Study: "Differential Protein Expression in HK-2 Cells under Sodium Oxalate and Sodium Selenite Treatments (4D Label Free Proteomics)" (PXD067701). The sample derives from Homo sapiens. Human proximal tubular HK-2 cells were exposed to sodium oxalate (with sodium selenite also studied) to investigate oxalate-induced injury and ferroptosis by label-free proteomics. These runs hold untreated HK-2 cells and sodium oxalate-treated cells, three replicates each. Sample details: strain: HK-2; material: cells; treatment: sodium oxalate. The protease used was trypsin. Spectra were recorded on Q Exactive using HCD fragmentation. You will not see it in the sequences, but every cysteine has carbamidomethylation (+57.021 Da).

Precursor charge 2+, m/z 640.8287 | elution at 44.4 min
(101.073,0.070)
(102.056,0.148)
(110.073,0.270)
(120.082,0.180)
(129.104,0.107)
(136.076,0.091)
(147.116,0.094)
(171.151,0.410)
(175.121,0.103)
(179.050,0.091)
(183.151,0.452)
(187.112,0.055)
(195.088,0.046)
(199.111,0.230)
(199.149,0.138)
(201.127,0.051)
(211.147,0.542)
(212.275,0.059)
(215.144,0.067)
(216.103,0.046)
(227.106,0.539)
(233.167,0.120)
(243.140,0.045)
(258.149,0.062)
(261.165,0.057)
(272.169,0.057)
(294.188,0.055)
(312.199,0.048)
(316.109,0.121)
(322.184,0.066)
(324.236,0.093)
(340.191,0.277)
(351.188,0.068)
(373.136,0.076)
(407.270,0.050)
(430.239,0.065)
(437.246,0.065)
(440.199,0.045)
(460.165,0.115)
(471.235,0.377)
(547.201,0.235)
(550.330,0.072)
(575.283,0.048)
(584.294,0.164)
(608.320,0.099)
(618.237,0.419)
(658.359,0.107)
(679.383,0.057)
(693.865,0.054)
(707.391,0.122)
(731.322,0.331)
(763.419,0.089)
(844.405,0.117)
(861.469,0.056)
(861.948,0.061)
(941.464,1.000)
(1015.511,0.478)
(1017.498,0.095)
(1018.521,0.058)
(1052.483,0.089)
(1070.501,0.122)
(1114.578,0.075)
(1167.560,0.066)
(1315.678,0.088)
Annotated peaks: 179.050 [y1]; 316.109 [y2]; 373.136 [y3]; 460.165 [y4]; 547.201 [y5]; 618.237 [y6]; 731.322 [y7]; 844.405 [y8]; 941.464 [y9]; 471.235 [y9(2+)]; 1070.501 [y10]; 1167.560 [y11]; 211.147 [b2]; 340.191 [b3]; 437.246 [b4]; 550.330 [b5]; 575.283 [y11-H2O(2+)]; 322.184 [b3-H2O]; 183.151 [a2]; 312.199 [a3]; 195.088 [internal GH]; 199.111 [internal PE-CO]; 227.106 [internal PE]; 102.056 [imm. E]; 110.073 [imm. H]
Plausible peptides:
  LPEPLLASSGHC	secure
Molecular formula: C55H89N15O18S; Mass error: +15.4 ppm; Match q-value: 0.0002; Source protein: CCAAT/enhancer-binding protein beta (CEBPB, P17676); Stretches of unproven order: none